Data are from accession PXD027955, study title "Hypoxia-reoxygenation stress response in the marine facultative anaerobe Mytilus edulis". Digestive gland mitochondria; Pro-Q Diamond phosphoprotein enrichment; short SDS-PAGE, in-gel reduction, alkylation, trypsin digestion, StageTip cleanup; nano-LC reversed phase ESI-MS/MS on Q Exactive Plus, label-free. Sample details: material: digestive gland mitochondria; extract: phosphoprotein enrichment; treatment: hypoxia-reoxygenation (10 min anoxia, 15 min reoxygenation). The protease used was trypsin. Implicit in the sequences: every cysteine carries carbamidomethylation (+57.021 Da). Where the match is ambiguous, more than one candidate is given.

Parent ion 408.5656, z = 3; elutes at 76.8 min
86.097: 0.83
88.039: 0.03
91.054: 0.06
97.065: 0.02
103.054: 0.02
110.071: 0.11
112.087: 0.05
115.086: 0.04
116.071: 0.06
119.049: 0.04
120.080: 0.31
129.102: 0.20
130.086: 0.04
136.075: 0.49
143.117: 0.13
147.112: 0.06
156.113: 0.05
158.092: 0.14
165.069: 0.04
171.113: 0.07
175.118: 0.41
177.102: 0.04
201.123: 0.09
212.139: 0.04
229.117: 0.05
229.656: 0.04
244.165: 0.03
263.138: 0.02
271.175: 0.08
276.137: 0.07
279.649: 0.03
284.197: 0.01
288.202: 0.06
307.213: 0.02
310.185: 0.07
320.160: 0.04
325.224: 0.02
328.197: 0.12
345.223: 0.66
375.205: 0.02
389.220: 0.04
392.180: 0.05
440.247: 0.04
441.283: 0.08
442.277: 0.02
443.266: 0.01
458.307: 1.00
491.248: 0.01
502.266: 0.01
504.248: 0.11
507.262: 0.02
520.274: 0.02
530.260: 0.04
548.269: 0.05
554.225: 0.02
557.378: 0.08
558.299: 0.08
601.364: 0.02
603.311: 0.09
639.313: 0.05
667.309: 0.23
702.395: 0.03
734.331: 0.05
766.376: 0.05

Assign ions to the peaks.
175.118 is y1 +R; 288.202 is y2 +L; 345.223 is y3 +G; 458.307 is y4 +L; 229.656 is y4^2+; 557.378 is y5 +V; 276.137 is b2 +M[Oxidation]K; 389.220 is b3 +L; 504.248 is b4 +D; 667.309 is b5 +Y; 766.376 is b6 +V; 158.092 is y1-NH3; 271.175 is y2-NH3; 328.197 is y3-NH3; 441.283 is y4-NH3; 212.139 is b2-CH4SO; 325.224 is b3-CH4SO; 440.247 is b4-CH4SO; 603.311 is b5-CH4SO; 639.313 is a5; 143.117 is int LG-CO; 171.113 is int LG; 201.123 is int LD-CO; 229.117 is int LD; 263.138 is int YV; 284.197 is int LGL; 392.180 is int LDY; 491.248 is int LDYV; 520.274 is int KLDY; 86.097 is imm. L/I; 88.039 is imm. D; 112.087 is imm. R-NH3; 136.075 is imm. Y

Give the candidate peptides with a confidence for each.
M[Oxidation]KLDYVLGLR
ID confidence: confident

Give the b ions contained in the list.
b2, b3, b4, b5 and b6.

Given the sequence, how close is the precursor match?
The theoretical value, m/z 408.5654, yields a relative error of +0.5 ppm.

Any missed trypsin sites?
The count is 1, after K2.

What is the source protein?
Small ribosomal subunit protein uS4 (MEDL_9876, A0A8S3QJT6), residues 540 to 549; it is shared, with other genes numbering 1.